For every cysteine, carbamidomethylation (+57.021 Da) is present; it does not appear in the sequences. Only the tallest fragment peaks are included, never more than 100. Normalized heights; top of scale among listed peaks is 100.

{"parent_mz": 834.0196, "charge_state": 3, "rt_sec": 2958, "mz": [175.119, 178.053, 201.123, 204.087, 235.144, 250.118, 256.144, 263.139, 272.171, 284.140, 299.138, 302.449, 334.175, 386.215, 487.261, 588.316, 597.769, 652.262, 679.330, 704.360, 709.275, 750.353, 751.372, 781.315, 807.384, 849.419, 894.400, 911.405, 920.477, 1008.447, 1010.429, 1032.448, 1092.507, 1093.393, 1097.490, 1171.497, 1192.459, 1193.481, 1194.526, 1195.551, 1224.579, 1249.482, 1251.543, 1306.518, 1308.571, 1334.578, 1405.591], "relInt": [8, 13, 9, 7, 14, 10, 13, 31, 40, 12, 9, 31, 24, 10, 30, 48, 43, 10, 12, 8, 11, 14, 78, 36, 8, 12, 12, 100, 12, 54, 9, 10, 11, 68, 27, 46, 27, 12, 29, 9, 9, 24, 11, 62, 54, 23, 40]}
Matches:
1) NYCRN(+0.98)PDGDVGGPWCYTTNPR: tentative, 60%
2) N(+0.98)YCRNPDGDVGGPWCYTTNPR: doubtful, 35%
The fragments leave the site open.
From protein: Plasminogen (PLG, P00747); Position in protein: 529-549; Taxon: Homo sapiens
Assignments for the first candidate:
y1: 175.119
a2: 250.118
internal-PW-CO: 256.144
y2: 272.171
internal-PW: 284.140
y3: 386.215
y4: 487.261
y5: 588.316
y9++: 597.769
b5: 709.275
y6: 751.372
y7: 911.405
b9: 1093.393
y8: 1097.490
b10: 1192.459
y20++: 1193.481
y9: 1194.526
b11: 1249.482
y10: 1251.543
b12: 1306.518
y11: 1308.571

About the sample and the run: Sample organism: Homo sapiens. Enzymatic digestion was performed using trypsin. The instrument used was Q Exactive HF.